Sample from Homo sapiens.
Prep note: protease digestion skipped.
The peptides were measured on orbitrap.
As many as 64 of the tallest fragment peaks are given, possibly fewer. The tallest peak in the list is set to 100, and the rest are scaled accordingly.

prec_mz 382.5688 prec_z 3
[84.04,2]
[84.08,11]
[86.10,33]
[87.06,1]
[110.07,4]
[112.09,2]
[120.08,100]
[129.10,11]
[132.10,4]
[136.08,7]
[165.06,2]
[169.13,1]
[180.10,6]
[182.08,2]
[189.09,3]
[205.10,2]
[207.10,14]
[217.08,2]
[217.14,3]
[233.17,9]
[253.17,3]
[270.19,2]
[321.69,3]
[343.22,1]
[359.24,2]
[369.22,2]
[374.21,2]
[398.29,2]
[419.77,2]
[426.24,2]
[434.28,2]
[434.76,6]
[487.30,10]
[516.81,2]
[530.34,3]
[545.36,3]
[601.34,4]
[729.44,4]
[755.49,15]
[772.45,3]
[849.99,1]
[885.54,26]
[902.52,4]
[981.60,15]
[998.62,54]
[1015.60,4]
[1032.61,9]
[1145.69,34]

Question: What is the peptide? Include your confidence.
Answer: FLRKNQRAL (confidence 99%)

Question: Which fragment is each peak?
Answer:
ion	m/z
Imm-Q-17	84.04
Imm-K-17	84.08
Imm-L/I	86.10
Imm-N	87.06
Imm-R-17	112.09
Imm-F	120.08
y(1)	132.10
a(2)	233.17
int LR	270.19
b(5)-17^2	321.69
y(3)	359.24
int LRK	398.29
y(7)-17^2	434.76
y(4)	487.30
b(4)	545.36
y(5)	601.34
y(6)	729.44
y(7)	885.54
y(8)-17	981.60
y(8)	998.62
precursor	1145.69

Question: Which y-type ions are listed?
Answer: y1, y3, y4, y5, y6, y7 and y8.

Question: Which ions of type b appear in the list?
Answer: b4.

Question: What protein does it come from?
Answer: Cullin-associated NEDD8-dissociated protein 2 (CAND2, O75155), residues 660 to 668; it is shared, with other genes numbering 1.

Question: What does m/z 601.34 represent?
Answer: For m/z 601.34, the assignment is y(5): the last 5 residues (NQRAL), charge 1+.